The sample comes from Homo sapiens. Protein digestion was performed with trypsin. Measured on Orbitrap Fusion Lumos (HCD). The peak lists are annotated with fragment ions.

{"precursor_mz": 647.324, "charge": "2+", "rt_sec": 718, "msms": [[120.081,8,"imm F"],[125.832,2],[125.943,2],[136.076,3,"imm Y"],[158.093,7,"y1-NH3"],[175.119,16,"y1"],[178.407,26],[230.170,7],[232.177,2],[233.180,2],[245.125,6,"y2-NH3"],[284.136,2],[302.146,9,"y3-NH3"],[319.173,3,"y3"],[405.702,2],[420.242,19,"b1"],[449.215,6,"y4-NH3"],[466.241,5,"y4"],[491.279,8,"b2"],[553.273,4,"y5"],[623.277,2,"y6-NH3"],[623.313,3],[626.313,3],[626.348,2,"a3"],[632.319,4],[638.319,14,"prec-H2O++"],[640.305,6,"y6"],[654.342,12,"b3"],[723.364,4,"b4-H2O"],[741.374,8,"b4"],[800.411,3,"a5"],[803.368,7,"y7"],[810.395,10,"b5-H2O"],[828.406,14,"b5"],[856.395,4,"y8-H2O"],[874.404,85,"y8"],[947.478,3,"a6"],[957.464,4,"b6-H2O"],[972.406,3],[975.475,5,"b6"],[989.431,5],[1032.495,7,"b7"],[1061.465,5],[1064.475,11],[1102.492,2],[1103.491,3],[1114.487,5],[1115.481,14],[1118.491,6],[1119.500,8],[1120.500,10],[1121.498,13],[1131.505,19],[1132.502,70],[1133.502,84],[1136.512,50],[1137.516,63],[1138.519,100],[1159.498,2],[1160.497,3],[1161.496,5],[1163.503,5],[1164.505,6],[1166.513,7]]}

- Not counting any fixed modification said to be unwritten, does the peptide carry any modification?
  Yes, record a TMTpro tag on the N-terminus.

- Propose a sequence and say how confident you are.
  [TMTpro]-DAYSSFGSR - 99%

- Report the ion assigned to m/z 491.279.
  m/z 491.279, ion b2, the first 2 residues (DA), charge 1+.

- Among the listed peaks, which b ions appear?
  b1, b2, b3, b4, b5, b6 and b7.

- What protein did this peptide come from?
  ATP-dependent RNA helicase DDX3X (DDX3X, O00571), residues 67 to 75; the same sequence is also encoded elsewhere (other genes: 1).

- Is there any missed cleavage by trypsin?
  None.